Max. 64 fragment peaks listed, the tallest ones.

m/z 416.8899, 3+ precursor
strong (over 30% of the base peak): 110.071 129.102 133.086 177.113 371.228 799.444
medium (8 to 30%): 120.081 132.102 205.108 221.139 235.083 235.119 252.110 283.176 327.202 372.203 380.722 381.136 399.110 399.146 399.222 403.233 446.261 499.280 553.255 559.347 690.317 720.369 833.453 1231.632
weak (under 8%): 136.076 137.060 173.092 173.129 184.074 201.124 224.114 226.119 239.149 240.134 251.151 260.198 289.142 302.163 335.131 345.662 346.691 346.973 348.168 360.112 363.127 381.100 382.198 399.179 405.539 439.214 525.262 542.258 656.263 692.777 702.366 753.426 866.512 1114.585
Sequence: NHMGIHIGEKL
How sure: 0.99
PTMs: none
Theoretical neutral mass: 1247.6445 Da
Matched intensity: 32%
Cleavages seen: 7 of 10
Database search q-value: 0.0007
Organism: Homo sapiens
Stretches of unproven order: N1-H2, G4-I5, G8-E9
Ion assignments: 110.071 = H immonium, 132.102 = y1, 224.114 = a2, 235.083 = b2-NH3, 252.110 = b2, 260.198 = y2, 345.662 = b6^2, 371.228 = y3-H2O, 439.214 = internal HMGI, 446.261 = y4, 499.280 = y9^2, 525.262 = a5, 553.255 = b5, 559.347 = y5, 690.317 = b6, 866.512 = y8

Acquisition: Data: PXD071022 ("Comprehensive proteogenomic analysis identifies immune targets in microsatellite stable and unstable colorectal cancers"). Derived from Homo sapiens. Conditions of this sample: material: primary tumor tissue (colon); clinical group: colorectal adenocarcinoma; extract: HLA class I peptides (W6/32 immunoprecipitation). The analysis was done without digesting the sample with a protease. Spectra were acquired on Orbitrap Ascend.